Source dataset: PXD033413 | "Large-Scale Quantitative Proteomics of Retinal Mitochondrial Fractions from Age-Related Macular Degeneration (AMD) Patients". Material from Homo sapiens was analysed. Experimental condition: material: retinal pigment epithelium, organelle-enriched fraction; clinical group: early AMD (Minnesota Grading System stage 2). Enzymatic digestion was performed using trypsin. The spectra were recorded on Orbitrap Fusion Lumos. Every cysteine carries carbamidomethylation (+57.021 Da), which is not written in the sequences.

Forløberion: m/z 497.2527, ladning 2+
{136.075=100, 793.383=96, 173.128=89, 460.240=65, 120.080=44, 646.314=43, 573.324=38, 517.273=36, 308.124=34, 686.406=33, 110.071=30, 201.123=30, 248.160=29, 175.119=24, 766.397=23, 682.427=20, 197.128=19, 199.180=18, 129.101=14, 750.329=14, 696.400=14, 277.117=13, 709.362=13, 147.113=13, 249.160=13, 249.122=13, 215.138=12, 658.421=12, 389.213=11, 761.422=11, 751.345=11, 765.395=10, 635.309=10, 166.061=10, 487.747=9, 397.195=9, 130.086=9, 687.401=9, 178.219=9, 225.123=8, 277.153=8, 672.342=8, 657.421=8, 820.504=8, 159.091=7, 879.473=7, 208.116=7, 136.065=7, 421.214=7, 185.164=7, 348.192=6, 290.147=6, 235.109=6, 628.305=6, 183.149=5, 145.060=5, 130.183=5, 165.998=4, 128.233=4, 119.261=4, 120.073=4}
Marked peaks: 175.119: y1 +R | 290.147: y2 +D | 389.213: y3 +V | 517.273: y4 +Q | 646.314: y5 +E | 793.383: y6 +F | 397.195: y6^2 | 201.123: b2 +SL | 348.192: b3 +F | 628.305: y5-H2O | 173.128: a2 | 120.080: imm(F)
Ranking: {"SLFEQVDR": "99%"}
Mods: none
Precursor mass error: -1.9 ppm
Matched intensity: 35%
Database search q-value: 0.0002
Source protein: Dehydrogenase/reductase SDR family member 1 (DHRS1, Q96LJ7)
Protein positions: 73-80
Species: Homo sapiens
Precursor neutral mass: 992.491 Da
Stretches of unproven order: S1-L2
Probable co-eluting peptide: SGYLLPDTK/2 at m/z 497.26, with 145.060: b2 | 147.113: y1 | 248.160: y2 | 308.124: b3 | 460.240: y4 | 573.324: y5 | 686.406: y6